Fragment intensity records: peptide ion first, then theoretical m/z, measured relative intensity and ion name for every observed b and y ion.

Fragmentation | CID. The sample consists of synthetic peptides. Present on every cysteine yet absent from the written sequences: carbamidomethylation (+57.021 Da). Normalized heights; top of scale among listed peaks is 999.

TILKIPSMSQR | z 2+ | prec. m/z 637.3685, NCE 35
215.139 40 b2
328.223 60 b3
390.210 10 y3
456.318 90 b4
473.761 60 y8(2+)
486.283 10 b9(2+)
521.250 10 y4
530.303 180 y9(2+)
569.402 360 b5
586.845 20 y10(2+)
608.282 40 y5
705.335 999 y6
818.419 320 y7
884.527 10 b8
946.514 90 y8
1059.598 50 y9

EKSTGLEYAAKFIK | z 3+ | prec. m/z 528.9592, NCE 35
223.616 29 b4(2+)
260.197 29 y2
303.702 14 y5(2+)
407.265 116 y3
420.753 333 y7(2+)
446.225 43 b4
485.274 101 y8(2+)
503.246 29 b5
535.360 72 y4
541.816 14 y9(2+)
570.327 145 y10(2+)
589.806 29 b11(2+)
606.397 290 y5
620.850 130 y11(2+)
664.366 999 y12(2+)
677.434 261 y6
719.882 174 b13(2+)
728.414 145 y13(2+)
745.373 29 b7
840.498 203 y7
969.540 43 y8

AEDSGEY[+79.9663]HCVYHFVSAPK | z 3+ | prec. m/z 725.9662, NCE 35
244.166 40 y2
315.203 20 y3
316.114 60 b3
393.219 40 y7(2+)
402.235 30 y4
403.146 40 b4
460.167 10 b5
474.751 50 y8(2+)
501.303 50 y5
524.285 20 y9(2+)
565.168 10 b9(2+)
589.210 20 b6
604.300 70 y10(2+)
614.702 50 b10(2+)
648.372 130 y6
672.830 80 y11(2+)
696.234 260 b11(2+)
764.764 50 b12(2+)
785.430 100 y7
794.344 280 y12(2+)
832.240 20 b7
838.298 80 b13(2+)
858.866 100 y13(2+)
887.832 559 b14(2+)
931.348 589 b15(2+)
948.494 90 y8
966.867 130 b16(2+)
969.299 20 b8
988.406 999 y16(2+)
1015.393 30 b17(2+)
1047.562 10 y9
1052.927 20 y17(2+)
1207.593 10 y10
1228.398 20 b10
1391.461 20 b11

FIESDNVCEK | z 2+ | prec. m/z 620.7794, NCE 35
261.160 40 b2
276.155 10 y2
382.666 10 y6(2+)
390.202 60 b3
426.182 10 y7(2+)
477.234 40 b4
490.703 20 y8(2+)
535.254 30 y4
592.261 150 b5
764.324 909 y6
851.356 999 y7
965.403 280 b8
980.399 20 y8
1094.446 20 b9

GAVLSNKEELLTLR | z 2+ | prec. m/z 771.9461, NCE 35
228.134 69 b3
288.203 86 y2
341.218 69 b4
389.251 155 y3
400.219 52 b8(2+)
428.250 69 b5
437.256 34 y7(2+)
464.740 34 b9(2+)
501.303 69 y8(2+)
502.335 172 y4
521.282 17 b10(2+)
542.293 69 b6
558.325 86 y9(2+)
601.841 241 y10(2+)
615.419 207 y5
628.348 121 b12(2+)
658.383 534 y11(2+)
670.388 121 b7
684.890 69 b13(2+)
707.917 448 y12(2+)
743.435 827 y13(2+)
744.461 999 y6
799.431 86 b8
873.504 517 y7
928.473 103 b9
1001.599 293 y8
1041.557 103 b10
1115.642 327 y9
1154.642 121 b11
1202.674 448 y10
1255.689 34 b12
1315.758 138 y11
1368.773 34 b13
1414.826 52 y12

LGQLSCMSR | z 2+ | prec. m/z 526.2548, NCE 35
171.113 31 b2
175.119 51 y1
262.151 133 y2
277.115 10 y4(2+)
299.171 428 b3
320.631 31 y5(2+)
377.173 10 y6(2+)
393.191 133 y3
412.255 469 b4
441.202 459 y7(2+)
469.713 204 y8(2+)
499.287 173 b5
553.222 326 y4
640.254 999 y5
659.318 51 b6
753.338 662 y6
790.359 61 b7
877.391 51 b8
881.397 61 y7
938.418 112 y8

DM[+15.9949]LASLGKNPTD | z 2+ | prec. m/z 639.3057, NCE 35
235.092 36 y2
263.070 120 b2
332.145 505 y3
376.154 205 b3
416.214 12 y8(2+)
446.188 193 y4
447.191 337 b4
451.733 24 y9(2+)
473.737 36 b9(2+)
508.275 72 y10(2+)
522.263 144 b10(2+)
534.223 144 b5
572.787 999 b11(2+)
574.283 229 y5
581.792 120 y11(2+)
631.305 770 y6
647.307 132 b6
704.328 120 b7
744.389 253 y7
831.421 602 y8
832.423 445 b8
902.458 217 y9
946.466 831 b9
1015.542 132 y10

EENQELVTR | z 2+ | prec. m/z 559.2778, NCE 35
175.119 60 y1
259.092 50 b2
276.167 999 y2
373.135 30 b3
375.235 869 y3
430.235 140 y7(2+)
488.319 350 y4
494.757 40 y8(2+)
501.194 50 b4
617.362 370 y5
630.237 30 b5
743.321 50 b6
745.420 70 y6
842.389 60 b7
859.463 120 y7
943.437 10 b8
988.506 20 y8

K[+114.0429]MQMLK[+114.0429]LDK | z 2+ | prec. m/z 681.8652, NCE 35
262.140 130 y2
309.184 20 y4(2+)
317.146 40 b4(2+)
373.688 10 b5(2+)
374.186 330 b2
375.224 340 y3
494.757 30 b6(2+)
502.244 240 b3
551.299 40 b7(2+)
560.796 30 y8(2+)
608.812 80 b8(2+)
617.362 539 y4
633.285 190 b4
730.446 400 y5
746.369 290 b5
861.486 569 y6
988.507 340 b6
989.545 999 y7
1101.591 260 b7
1120.585 180 y8
1216.618 240 b8

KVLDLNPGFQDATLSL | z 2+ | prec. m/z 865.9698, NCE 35
332.218 30 y3
341.255 30 b3
433.266 20 y4
456.282 60 b4
504.303 10 y5
569.366 270 b5
619.330 20 y6
649.841 40 b12(2+)
683.409 629 b6
700.364 190 b13(2+)
747.388 390 y7
756.906 589 b14(2+)
780.461 50 b7
800.422 729 b15(2+)
837.483 180 b8
894.457 20 y8
951.478 30 y9
984.551 170 b9
1048.531 999 y10
1112.610 110 b10
1162.574 230 y11
1227.637 60 b11
1275.658 30 y12
1298.674 120 b12
1390.685 40 y13
1399.722 120 b13
1503.769 10 y14
1512.806 40 b14